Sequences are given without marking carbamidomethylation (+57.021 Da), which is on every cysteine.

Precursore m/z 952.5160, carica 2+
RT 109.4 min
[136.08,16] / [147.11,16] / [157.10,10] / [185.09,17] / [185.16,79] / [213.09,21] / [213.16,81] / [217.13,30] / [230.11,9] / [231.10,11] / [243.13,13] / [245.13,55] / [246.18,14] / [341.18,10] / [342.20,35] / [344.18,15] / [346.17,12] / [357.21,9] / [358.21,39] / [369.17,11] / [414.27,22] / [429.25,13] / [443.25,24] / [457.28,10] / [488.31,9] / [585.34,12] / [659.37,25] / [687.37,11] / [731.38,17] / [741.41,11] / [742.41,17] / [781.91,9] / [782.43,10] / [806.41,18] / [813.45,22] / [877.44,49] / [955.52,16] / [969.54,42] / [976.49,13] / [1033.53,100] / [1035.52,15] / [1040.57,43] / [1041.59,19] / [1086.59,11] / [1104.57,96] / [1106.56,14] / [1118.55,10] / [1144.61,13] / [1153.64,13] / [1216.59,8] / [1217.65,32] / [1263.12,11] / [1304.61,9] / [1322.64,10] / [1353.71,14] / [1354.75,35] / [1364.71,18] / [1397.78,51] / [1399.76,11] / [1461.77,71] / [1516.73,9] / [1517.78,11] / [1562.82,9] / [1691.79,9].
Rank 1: VIETPFIAGVAM[Oxidation]NGIEVK
Posterior probability: 0.99
Chemical formula: C86H142N20O26S
Calculated mass: 1903.0125 Da
Mass error: +2.6 ppm
Cleavages seen: 13 of 17
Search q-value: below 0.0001
Protein: Flotillin-like protein FloA (floA, A0ABM5LZ58)
Protein positions: 132-149
Taxon: Bacillus atrophaeus
Precursor neutral mass: 1903.017 Da
Residues whose order the peaks leave open: V1-I2, G9-V10, N13-G14, I15-E16
Peaks accounted for: 147.11 (y1) | 157.10 (internal GV) | 185.16 (a2) | 213.09 (internal ET-H2O) | 213.16 (b2) | 217.13 (internal PF-CO) | 231.10 (internal ET) | 243.13 (internal IE) | 245.13 (internal PF) | 246.18 (y2) | 342.20 (b3) | 344.18 (internal IET) | 346.17 (internal TPF) | 357.21 (y3-H2O) | 358.21 (internal PFI) | 429.25 (internal PFIA) | 443.25 (b4) | 488.31 (y4) | 585.34 (internal PFIAGV) | 659.37 (y6) | 687.37 (b6) | 731.38 (y14++) | 742.41 (y7-CH4SO) | 781.91 (y15++) | 806.41 (y7) | 813.45 (y8-CH4SO) | 877.44 (y8) | 969.54 (y10-CH4SO) | 1033.53 (y10) | 1040.57 (y11-CH4SO) | 1104.57 (y11) | 1217.65 (y12) | 1364.71 (y13) | 1397.78 (y14-CH4SO) | 1461.77 (y14) | 1562.82 (y15)

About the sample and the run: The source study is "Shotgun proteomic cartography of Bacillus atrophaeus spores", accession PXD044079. Sample source (organism): Bacillus atrophaeus ATCC 9372. The sample: strain: ATCC 9372; material: spores; extract: SDS-PAGE single band, trypsin digest. Proteolysis was carried out with trypsin. The mass spectrometer was Q Exactive HF.